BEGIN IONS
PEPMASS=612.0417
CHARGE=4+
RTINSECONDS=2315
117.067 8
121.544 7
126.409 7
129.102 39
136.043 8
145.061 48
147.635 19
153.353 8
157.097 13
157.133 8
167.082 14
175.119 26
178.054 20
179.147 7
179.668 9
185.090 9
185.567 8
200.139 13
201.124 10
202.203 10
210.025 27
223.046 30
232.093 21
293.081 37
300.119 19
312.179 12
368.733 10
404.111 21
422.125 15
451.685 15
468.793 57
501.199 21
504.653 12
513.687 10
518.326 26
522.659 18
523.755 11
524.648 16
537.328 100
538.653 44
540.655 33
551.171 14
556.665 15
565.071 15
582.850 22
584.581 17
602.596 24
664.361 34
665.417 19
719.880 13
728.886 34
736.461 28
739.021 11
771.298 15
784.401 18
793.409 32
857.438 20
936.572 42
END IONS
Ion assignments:
  117.067 a2
  145.061 b2
  175.119 y1
  200.139 internal AK
  201.124 internal SL
  232.093 b3
  293.081 internal EM(diox)
  300.119 internal PSD
  312.179 y2
  368.733 y6²⁺
  404.111 internal EEM(diox)-H2O
  422.125 internal EEM(diox)
  468.793 y8²⁺
  501.199 internal PSDNS
  518.326 y9²⁺
  537.328 y4
  551.171 internal EEM(diox)E
  582.850 y10²⁺
  664.361 y11²⁺
  665.417 y5
  719.880 y12-H2O²⁺
  728.886 y12²⁺
  736.461 y6
  771.298 b9-H2O
  784.401 y13-H2O²⁺
  793.409 y13²⁺
  857.438 y15²⁺
  936.572 y8
Assignment: SGSPSDNSGAEEM(diox)EVSLAKPKHR (confidence 90%)
Elemental formula: C98H161N31O40S; Precursor error: +5.7 ppm; Share of listed intensity explained: 60%; Cleavages seen: 14 of 22; Organism: Homo sapiens; Precursor neutral mass: 2444.138 Da; Order taken from the database: S1-G2, P4-S8, G9-A10, S16-L17, P20-K21

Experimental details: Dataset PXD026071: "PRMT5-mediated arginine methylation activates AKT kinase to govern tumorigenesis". Species of origin: Homo sapiens. The study asks whether arginine methylation directly regulates AKT kinase activity and identifies PRMT5-mediated symmetric dimethylation of AKT1 at R391. For mass spectrometry, HA-AKT1 was expressed in HEK293T cells, immunoprecipitated, gel-purified and digested to map the methylation site. Recorded for this sample: strain: HEK293T; material: cells; genotype: HA-AKT1 overexpression; time: 48 h post transfection; extract: HA immunoprecipitation, AKT1 gel band. The protease here was trypsin. Peptides were fragmented with HCD and the spectra were recorded on Orbitrap Fusion Lumos.